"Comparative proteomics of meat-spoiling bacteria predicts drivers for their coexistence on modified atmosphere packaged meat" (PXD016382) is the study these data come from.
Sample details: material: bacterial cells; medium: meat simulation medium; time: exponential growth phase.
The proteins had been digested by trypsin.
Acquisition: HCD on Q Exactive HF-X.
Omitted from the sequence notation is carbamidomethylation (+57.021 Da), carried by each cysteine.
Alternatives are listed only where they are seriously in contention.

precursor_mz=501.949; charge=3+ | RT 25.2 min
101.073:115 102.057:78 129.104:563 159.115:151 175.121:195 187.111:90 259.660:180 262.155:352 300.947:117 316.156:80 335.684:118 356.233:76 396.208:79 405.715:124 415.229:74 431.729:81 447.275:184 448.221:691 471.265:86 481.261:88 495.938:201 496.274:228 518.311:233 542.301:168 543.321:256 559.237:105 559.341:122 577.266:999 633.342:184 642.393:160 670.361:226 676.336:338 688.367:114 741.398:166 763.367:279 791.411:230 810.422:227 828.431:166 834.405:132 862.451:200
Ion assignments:
- y1, 175.12
- y5^2+, 259.66
- internal TDV, 316.16
- y8^2+, 396.21
- y9^2+, 431.73
- y4, 447.28
- y10^2+, 481.26
- precursor-NH3^3+, 496.27
- y5, 518.31
- b5, 543.32
- y6, 633.34
- b6, 642.39
- y14^2+, 688.37
- y8, 791.41
- y9, 862.45
Possible sequences:
1) KTDVVVAGTDAGSKR | 0.99
Theoretical neutral mass: 1502.8053 Da
Explained intensity: 30%
Backbone bonds with an ion: 8 of 14
From protein: DNA ligase (ligA, A0A1D2LXL3)
Location: 628-642
Protein's organism: Brochothrix thermosphacta
Precursor neutral mass: 1502.825 Da
Order taken from the database: T2-V5, G8-T9, G12-K14
Looks chimeric with: KVQDAQASVEGESR, 3+, precursor 501.93. Ions: y2 262.16, b3 356.23, y4 448.22, b4 471.27, b5 542.30, y5 577.27, b6 670.36, y6 676.34, b7 741.40, y7 763.37, b8 828.43, y8 834.41